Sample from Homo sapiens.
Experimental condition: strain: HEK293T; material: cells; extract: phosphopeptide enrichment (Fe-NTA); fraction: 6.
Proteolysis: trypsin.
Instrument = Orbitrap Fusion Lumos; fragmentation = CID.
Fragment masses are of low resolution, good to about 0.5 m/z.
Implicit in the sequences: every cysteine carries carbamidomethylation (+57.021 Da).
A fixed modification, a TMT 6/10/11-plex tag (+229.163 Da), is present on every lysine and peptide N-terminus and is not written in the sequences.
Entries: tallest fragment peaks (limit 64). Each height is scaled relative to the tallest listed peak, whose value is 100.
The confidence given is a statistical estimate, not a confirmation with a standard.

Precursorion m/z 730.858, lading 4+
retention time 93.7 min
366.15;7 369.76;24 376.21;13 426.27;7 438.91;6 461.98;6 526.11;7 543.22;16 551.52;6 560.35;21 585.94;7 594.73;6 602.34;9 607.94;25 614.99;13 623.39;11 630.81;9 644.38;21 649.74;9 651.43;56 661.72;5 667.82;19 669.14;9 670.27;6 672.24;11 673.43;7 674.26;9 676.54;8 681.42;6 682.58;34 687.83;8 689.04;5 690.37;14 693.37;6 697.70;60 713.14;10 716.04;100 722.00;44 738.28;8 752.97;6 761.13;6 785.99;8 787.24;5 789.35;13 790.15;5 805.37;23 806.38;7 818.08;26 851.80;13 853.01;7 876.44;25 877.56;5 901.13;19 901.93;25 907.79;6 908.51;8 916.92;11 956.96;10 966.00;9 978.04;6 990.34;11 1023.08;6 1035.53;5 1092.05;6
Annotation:
369.76 y4²⁺
376.21 y1
426.27 y5²⁺
543.22 b3
607.94 y8²⁺
623.39 b10-H3PO4²⁺ or y3-H2O
651.43 y9²⁺
672.24 b10²⁺
682.58 y15³⁺
690.37 b4
716.04 y10²⁺
738.28 y4 or y17-H2O³⁺
789.35 y11²⁺
805.37 b5
806.38 b5 13C
818.08 y12²⁺
876.44 b6
877.56 b6 13C
916.92 y14-H3PO4²⁺
956.96 y14-H2O²⁺
966.00 y14²⁺
1023.08 y15²⁺
1035.53 b16²⁺
Leading candidate: LSIFDANES[Phospho]GFESYEALPQHK
Est. probability: 0.99
Modified residues: phosphorylation on S9
Theoretical neutral mass: 2919.4098 Da
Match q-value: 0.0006
From protein: DNA (cytosine-5)-methyltransferase 1 (DNMT1, P26358)
Protein positions: 386-406
Organism: Homo sapiens
Neutral mass: 2919.403 Da